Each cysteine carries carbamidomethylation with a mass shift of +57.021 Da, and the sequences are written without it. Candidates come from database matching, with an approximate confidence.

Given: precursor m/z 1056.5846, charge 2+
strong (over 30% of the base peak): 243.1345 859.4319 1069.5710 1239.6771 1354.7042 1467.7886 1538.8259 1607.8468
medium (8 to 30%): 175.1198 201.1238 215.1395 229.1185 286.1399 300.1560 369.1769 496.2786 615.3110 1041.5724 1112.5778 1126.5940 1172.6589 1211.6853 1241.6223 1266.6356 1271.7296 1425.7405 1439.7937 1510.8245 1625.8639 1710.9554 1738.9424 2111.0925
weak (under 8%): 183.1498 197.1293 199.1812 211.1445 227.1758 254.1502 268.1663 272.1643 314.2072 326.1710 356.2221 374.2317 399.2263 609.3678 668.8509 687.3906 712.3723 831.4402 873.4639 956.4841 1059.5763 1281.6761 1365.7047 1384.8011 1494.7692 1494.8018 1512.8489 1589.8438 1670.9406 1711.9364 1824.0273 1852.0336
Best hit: LETDRPFPIGIDLASLLEL (0.99)
PTMs: none
Mass error: +1.5 ppm
Intensity explained: 75%
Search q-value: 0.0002
Stretches of unproven order: L1-E2, T3-R5, P6-F7, E18-L19
Assignments: {"y_3 +LEL": 374.2317, "b_2 +LE": 243.1345, "b_5 +TDR": 615.3110, "b_7 +PF": 859.4319, "b_8 +P": 956.4841, "b_9 +I": 1069.5710, "b_10 +G": 1126.5940, "b_11 +I": 1239.6771, "b_12 +D": 1354.7042, "b_13 +L": 1467.7886, "b_14 +A": 1538.8259, "b_15 +S": 1625.8639, "b_16 +L": 1738.9424, "b_17 +L": 1852.0336, "y_3-18": 356.2221, "b_3-18": 326.1710, "b_12-18^2": 668.8509, "b_15-18": 1607.8468, "a_2": 215.1395, "a_7": 831.4402, "a_9": 1041.5724, "a_11": 1211.6853, "a_13": 1439.7937, "a_14": 1510.8245, "a_16": 1710.9554, "a_17": 1824.0273, "internal-PI-28": 183.1498, "internal-LL-28": 199.1812, "internal-SL": 201.1238, "internal-PI": 211.1445, "internal-LL": 227.1758, "internal-ID": 229.1185, "internal-PIG": 268.1663, "internal-GID": 286.1399, "internal-DLA": 300.1560, "internal-SLL": 314.2072, "internal-IGID": 399.2263, "internal-PIGID": 496.2786}

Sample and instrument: Material from Streptomyces rimosus subsp. rimosus was analysed. Experimental condition: material: cells. Protease used: trypsin. The data come from Q Exactive HF. These are deconvoluted peaks, so an ion of higher charge, the precursor included, can appear at its 1+ m/z.